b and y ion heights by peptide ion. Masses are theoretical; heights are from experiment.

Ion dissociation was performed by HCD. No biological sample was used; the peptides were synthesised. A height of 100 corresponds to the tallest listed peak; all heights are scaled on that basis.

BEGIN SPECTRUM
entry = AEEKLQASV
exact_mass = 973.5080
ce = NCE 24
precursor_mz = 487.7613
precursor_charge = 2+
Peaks
[118.086,36] "y1"
[201.087,72] "b2"
[205.118,76] "y2"
[276.155,18] "y3"
[330.130,8] "b3"
[350.187,7] "b6++"
[385.706,23] "b7++"
[404.214,7] "y4"
[429.222,38] "b8++"
[452.243,4] "y8++"
[458.225,4] "b4"
[517.298,5] "y5"
[571.309,12] "b5"
[645.393,19] "y6"
[699.367,38] "b6"
[770.404,80] "b7"
[774.436,100] "y7"
[857.436,46] "b8"
[903.478,5] "y8"
END SPECTRUM

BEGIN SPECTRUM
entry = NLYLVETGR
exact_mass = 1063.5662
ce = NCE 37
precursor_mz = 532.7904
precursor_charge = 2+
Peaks
[175.119,25] "y1"
[232.140,3] "y2"
[333.188,20] "y3"
[462.231,21] "y4"
[561.299,54] "y5"
[674.383,47] "y6"
[837.446,100] "y7"
[950.531,16] "y8"
END SPECTRUM

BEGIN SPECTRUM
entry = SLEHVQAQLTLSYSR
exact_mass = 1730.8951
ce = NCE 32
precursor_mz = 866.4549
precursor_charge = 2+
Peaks
[175.119,12] "y1"
[201.123,11] "b2"
[262.151,3] "y2"
[425.214,4] "y3"
[467.225,61] "b4"
[512.246,10] "y4"
[566.293,34] "b5"
[625.330,9] "y5"
[694.352,17] "b6"
[701.875,35] "y12++"
[726.378,15] "y6"
[765.389,7] "b7"
[766.397,11] "y13++"
[839.462,16] "y7"
[893.448,6] "b8"
[967.521,22] "y8"
[1006.532,6] "b9"
[1038.558,46] "y9"
[1166.616,100] "y10"
[1265.685,57] "y11"
[1402.744,9] "y12"
END SPECTRUM

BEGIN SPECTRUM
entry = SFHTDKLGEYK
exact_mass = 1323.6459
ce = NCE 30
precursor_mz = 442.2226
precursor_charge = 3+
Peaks
[147.113,41] "y1"
[235.108,11] "b2"
[305.166,10] "y5++"
[310.176,90] "y2"
[358.672,3] "b6++"
[369.213,9] "y6++"
[372.167,31] "b3"
[415.214,6] "b7++"
[426.727,6] "y7++"
[439.219,5] "y3"
[473.214,13] "b4"
[477.251,28] "y8++"
[496.240,100] "y4"
[508.246,2] "b9++"
[545.780,71] "y9++"
[588.241,21] "b5"
[589.777,2] "b10++"
[609.324,35] "y5"
[619.314,8] "y10++"
[716.336,12] "b6"
[737.419,9] "y6"
[852.446,12] "y7"
[953.494,18] "y8"
END SPECTRUM

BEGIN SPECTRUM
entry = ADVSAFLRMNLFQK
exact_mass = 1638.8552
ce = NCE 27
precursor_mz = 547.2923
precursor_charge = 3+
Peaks
[147.113,4] "y1"
[187.071,17] "b2"
[275.171,3] "y2"
[286.140,6] "b3"
[373.172,2] "b4"
[422.240,2] "y3"
[468.758,2] "y7++"
[525.300,4] "y8++"
[598.834,15] "y9++"
[634.353,30] "y10++"
[677.869,100] "y11++"
[727.403,55] "y12++"
[784.916,20] "y13++"
END SPECTRUM

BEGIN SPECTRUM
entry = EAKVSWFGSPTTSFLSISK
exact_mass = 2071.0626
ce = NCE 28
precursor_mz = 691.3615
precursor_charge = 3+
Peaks
[147.113,7] "y1"
[234.145,14] "y2"
[329.182,2] "b3"
[347.229,4] "y3"
[428.250,3] "b4"
[434.261,15] "y4"
[453.229,5] "b8++"
[515.282,2] "b5"
[540.800,100] "y10++"
[547.345,9] "y5"
[584.316,12] "y11++"
[612.827,2] "y12++"
[686.361,2] "y13++"
[694.413,13] "y6"
[701.362,14] "b6"
[781.445,27] "y7"
[848.430,7] "b7"
[863.428,2] "b16++"
[882.493,38] "y8"
[905.452,10] "b8"
[983.541,27] "y9"
[992.484,21] "b9"
[1080.594,63] "y10"
[1167.626,4] "y11"
[1224.647,10] "y12"
END SPECTRUM

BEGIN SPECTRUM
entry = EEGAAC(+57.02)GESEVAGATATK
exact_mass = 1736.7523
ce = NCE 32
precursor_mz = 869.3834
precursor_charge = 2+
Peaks
[147.113,14] "y1"
[248.160,24] "y2"
[259.092,13] "b2"
[316.114,22] "b3"
[319.198,17] "y3"
[387.151,15] "b4"
[420.245,39] "y4"
[458.188,9] "b5"
[491.282,18] "y5"
[548.304,53] "y6"
[619.341,69] "y7"
[718.409,37] "y8"
[804.283,8] "b8"
[847.452,17] "y9"
[934.484,68] "y10"
[1063.527,25] "y11"
[1120.548,100] "y12"
[1280.579,85] "y13"
[1351.616,46] "y14"
[1422.653,5] "y15"
[1479.674,9] "y16"
END SPECTRUM

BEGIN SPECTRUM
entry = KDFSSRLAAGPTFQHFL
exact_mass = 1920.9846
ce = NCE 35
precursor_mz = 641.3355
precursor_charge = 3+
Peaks
[132.102,11] "y1"
[244.129,32] "b2"
[279.170,68] "y2"
[346.182,6] "y5++"
[361.185,6] "b6++"
[391.198,11] "b3"
[416.229,100] "y3"
[445.232,11] "y7++"
[453.246,8] "b8++"
[478.230,6] "b4"
[488.764,8] "b9++"
[509.261,9] "y9++"
[517.275,25] "b10++"
[544.288,9] "y4"
[565.801,13] "b11++"
[616.325,75] "b12++"
[689.859,59] "b13++"
[691.356,17] "y5"
[721.363,9] "b6"
[753.889,70] "b14++"
[766.404,15] "y14++"
[792.404,13] "y6"
[822.418,19] "b15++"
[839.939,26] "y15++"
[889.457,17] "y7"
[897.452,36] "y16++"
[946.478,15] "y8"
[976.521,19] "b9"
[1017.515,11] "y9"
[1033.542,25] "b10"
[1088.552,6] "y10"
[1231.643,6] "b12"
END SPECTRUM

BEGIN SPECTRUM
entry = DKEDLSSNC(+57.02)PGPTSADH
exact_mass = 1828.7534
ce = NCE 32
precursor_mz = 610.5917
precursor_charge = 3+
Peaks
[156.077,23] "y1"
[244.129,11] "b2"
[271.104,22] "y2"
[314.140,36] "y6++"
[342.141,9] "y3"
[344.661,3] "b6++"
[373.172,9] "b3"
[391.177,60] "y8++"
[429.173,20] "y4"
[445.199,9] "b8++"
[471.193,11] "y9++"
[488.199,13] "b4"
[525.214,17] "b9++"
[530.221,17] "y5"
[601.283,32] "b5"
[627.273,58] "y6"
[684.295,45] "y7"
[688.315,14] "b6"
[775.347,12] "b7"
[781.348,100] "y8"
[889.390,22] "b8"
[941.378,4] "y9"
[1049.420,7] "b9"
END SPECTRUM

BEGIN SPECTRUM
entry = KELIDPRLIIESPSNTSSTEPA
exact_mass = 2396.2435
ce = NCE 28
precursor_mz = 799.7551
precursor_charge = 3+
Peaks
[187.108,100] "y2"
[316.150,1] "y3"
[371.229,2] "b3"
[484.313,2] "b4"
[599.340,29] "b5"
[660.898,2] "b11++"
[704.414,7] "b12++"
[796.456,3] "b14++"
[853.478,7] "b15++"
[904.002,4] "b16++"
[947.518,5] "b17++"
[991.034,3] "b18++"
[1041.557,3] "b19++"
[1106.079,19] "b20++"
END SPECTRUM

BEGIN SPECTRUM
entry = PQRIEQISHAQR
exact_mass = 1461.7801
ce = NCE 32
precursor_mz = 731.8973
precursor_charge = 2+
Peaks
[175.119,100] "y1"
[226.119,28] "b2"
[303.178,14] "y2"
[374.215,17] "y3"
[382.220,34] "b3"
[511.274,17] "y4"
[545.294,14] "b9++"
[580.812,24] "b10++"
[598.306,31] "y5"
[619.342,24] "y10++"
[624.346,34] "b5"
[644.841,31] "b11++"
[683.371,21] "y11++"
[711.390,34] "y6"
[752.405,14] "b6"
[839.448,48] "y7"
[865.489,17] "b7"
[952.521,21] "b8"
[968.491,34] "y8"
[1081.575,34] "y9"
[1089.580,24] "b9"
[1160.617,21] "b10"
[1288.676,31] "b11"
END SPECTRUM

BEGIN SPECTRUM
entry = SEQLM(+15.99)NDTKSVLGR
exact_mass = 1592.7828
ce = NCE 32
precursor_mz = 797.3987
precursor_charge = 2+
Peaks
[175.119,23] "y1"
[217.082,48] "b2"
[232.140,48] "y2"
[345.140,100] "b3"
[345.224,50] "y3"
[444.293,20] "y4"
[458.225,32] "b4"
[495.272,7] "y9++"
[531.325,55] "y5"
[568.790,26] "y10++"
[605.260,8] "b5"
[625.332,40] "y11++"
[659.420,24] "y6"
[689.361,38] "y12++"
[753.883,10] "y13++"
[760.468,68] "y7"
[834.330,6] "b7"
[875.495,39] "y8"
[989.537,98] "y9"
[1136.573,55] "y10"
[1249.657,28] "y11"
END SPECTRUM